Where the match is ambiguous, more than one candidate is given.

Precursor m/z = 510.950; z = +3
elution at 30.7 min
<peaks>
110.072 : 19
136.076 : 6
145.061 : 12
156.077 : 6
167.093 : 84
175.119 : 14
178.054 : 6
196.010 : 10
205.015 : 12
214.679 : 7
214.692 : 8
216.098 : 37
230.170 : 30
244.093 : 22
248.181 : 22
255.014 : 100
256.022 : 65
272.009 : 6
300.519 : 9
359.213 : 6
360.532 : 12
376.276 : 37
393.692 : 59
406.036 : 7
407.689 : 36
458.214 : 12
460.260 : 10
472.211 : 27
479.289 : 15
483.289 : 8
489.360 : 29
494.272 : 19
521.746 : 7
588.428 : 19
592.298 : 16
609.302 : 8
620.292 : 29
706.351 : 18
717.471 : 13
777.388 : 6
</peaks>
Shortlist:
#1 [TMT6plex]-ETC[Carbamidomethyl]H[Carbamidomethyl]EVLK[TMT6plex] (confidence 0.90)
PTMs: a TMT 6/10/11-plex tag on the N-terminus, carbamidomethylation on C3, carbamidomethylation on H4 and a TMT 6/10/11-plex tag on K8; Formula: C60[13C]8H113N15[15N]2O20S; Monoisotopic mass: 1529.8278 Da; Explained intensity: 32%; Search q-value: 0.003; Measured neutral mass: 1529.828 Da; Residues whose order the peaks leave open: none
Fragment annotation: 110.07 [imm(H)]; 230.17 [tag ion]; 359.21 [b1]; 376.28 [y1]; 407.69 [b4 2+]; 460.26 [b2]; 472.21 [b5 2+]; 489.36 [y2]; 521.75 [b6 2+]; 588.43 [y3]; 592.30 [a3]; 620.29 [b3]; 717.47 [y4]

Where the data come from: The proteins were cleaved with trypsin.